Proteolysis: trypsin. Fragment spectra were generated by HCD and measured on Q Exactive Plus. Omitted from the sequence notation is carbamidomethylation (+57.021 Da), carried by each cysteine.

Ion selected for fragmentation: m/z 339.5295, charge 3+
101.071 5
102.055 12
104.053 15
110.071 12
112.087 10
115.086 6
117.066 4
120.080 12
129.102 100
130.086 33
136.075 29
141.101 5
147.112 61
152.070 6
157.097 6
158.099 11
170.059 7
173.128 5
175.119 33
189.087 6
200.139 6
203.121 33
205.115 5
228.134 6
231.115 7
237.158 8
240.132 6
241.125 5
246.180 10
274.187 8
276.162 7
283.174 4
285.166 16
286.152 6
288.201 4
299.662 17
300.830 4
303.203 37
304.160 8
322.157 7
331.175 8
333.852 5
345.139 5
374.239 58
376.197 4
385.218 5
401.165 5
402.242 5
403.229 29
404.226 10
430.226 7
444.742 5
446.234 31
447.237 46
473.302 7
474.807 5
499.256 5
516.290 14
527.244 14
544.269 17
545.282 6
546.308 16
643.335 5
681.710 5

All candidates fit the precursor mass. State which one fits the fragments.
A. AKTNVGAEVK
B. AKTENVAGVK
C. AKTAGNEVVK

Best fit: B

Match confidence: 0.99
Peak assignments:
ion	m/z
immonium E	102.055
y1-H2O	129.102
y1-NH3	130.086
y1	147.112
b2	200.139
int(VAG)	228.134
y5 2+	237.158
y2	246.180
b3-H2O	283.174
y3	303.203
parent-NH3 3+	333.852
int(TEN)	345.139
y4	374.239
b4	430.226
y5	473.302
b5-NH3	527.244
b5	544.269
b6	643.335